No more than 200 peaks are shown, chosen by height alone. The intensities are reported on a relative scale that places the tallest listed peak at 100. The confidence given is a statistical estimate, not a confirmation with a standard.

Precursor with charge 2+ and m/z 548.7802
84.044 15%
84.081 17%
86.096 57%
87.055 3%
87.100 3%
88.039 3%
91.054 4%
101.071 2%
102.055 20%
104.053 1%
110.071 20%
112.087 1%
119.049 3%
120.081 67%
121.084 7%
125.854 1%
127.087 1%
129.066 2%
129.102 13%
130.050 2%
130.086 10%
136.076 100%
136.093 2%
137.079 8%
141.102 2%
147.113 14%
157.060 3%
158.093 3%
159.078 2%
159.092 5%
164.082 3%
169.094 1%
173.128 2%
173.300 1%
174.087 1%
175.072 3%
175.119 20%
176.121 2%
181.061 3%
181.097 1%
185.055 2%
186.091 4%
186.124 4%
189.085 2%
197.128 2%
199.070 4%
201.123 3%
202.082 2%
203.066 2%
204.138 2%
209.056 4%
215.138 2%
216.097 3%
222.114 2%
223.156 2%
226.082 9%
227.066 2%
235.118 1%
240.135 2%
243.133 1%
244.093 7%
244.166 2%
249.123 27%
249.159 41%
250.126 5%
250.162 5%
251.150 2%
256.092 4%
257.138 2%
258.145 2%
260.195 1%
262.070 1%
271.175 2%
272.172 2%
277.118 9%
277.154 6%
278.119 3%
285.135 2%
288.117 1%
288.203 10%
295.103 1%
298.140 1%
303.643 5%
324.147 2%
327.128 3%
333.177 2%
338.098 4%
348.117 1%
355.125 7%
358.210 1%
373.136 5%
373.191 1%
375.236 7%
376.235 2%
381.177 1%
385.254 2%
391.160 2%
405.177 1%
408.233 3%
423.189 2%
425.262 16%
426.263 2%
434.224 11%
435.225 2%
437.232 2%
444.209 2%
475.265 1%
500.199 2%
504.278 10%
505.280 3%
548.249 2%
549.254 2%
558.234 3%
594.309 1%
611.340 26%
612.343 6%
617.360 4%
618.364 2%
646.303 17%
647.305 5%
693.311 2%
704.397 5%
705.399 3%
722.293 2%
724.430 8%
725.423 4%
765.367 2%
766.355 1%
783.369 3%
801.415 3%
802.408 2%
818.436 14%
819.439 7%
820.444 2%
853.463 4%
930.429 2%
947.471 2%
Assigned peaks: y1 +R (175.119) | y2 +L (288.203) | y3 +H (425.262) | y4 +W (611.340) | y5 +I (724.430) | y6 +E (853.463) | b2 +EN (244.093) | b3 +E (373.136) | y1-17 (158.093) | y2-17 (271.175) | y3-17 (408.233) | y4-17 (594.309) | b2-18 (226.082) | b2-17 (227.066) | b3-18 (355.125) | a1 (102.055) | a2 (216.097) | int. IWH (437.232) | immonium E-18 (84.044) | immonium L/I (86.096) | immonium N (87.055) | immonium H (110.071) | immonium R-17 (112.087) | immonium W (159.092) | immonium L/I iso1 (87.100) | y1 iso1 (176.121) | y3 iso1 (426.263) | y4 iso1 (612.343)
Peptide: ENEIWHLR [99%]
Elemental formula: C49H73N15O14; Error: -0.3 ppm; Intensity explained: 31%; Bond coverage: 6 of 7; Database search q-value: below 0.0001; Stretches of unproven order: E1-N2

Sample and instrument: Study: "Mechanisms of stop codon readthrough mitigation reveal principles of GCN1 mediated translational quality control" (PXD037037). Organisms in this study: Caenorhabditis elegans and Homo sapiens. The protease used was trypsin. How were the spectra acquired? On Q Exactive HF, using HCD.